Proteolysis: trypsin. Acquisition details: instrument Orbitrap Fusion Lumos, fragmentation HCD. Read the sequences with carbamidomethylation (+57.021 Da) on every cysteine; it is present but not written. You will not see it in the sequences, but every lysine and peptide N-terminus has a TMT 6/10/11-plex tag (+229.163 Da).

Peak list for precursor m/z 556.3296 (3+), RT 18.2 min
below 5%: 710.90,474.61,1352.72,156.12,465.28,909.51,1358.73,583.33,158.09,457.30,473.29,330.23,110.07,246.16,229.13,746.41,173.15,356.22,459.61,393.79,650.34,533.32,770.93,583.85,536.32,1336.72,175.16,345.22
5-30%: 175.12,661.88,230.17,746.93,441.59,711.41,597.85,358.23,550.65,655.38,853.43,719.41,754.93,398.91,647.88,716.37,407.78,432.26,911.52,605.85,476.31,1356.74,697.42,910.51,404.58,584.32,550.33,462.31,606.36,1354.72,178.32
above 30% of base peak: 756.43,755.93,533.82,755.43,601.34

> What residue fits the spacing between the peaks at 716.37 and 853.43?
The peaks are 137.06 apart, matching histidine (H) with residue mass 137.06.

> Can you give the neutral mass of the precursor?
Neutral mass = 3 × (m/z − 1.00728) = 1665.967 Da.

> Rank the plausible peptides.
QVKHDQQVAR
Chance of being right: 0.99

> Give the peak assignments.
175.12 y1 | 246.16 y2 | 345.22 y3 | 473.29 y4 | 601.34 y5 | 716.37 y6 | 853.43 y7 | 605.85 y8++ | 655.38 y9++ | 358.23 b1 | 457.30 b2 | 407.78 b3++ | 476.31 b4++ | 533.82 b5++ | 597.85 b6++ | 661.88 b7++ | 711.41 b8++ | 158.09 y1-NH3 | 229.13 y2-NH3 | 584.32 y5-NH3 | 330.23 a1 | 550.33 p-H2O+++ | 550.65 p-NH3+++ | 110.07 H immonium | 230.17 intact tag

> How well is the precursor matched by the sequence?
From the calculated m/z, 556.3300, an error of -0.6 ppm follows.

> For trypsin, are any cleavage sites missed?
Total missed: 1 (after K3).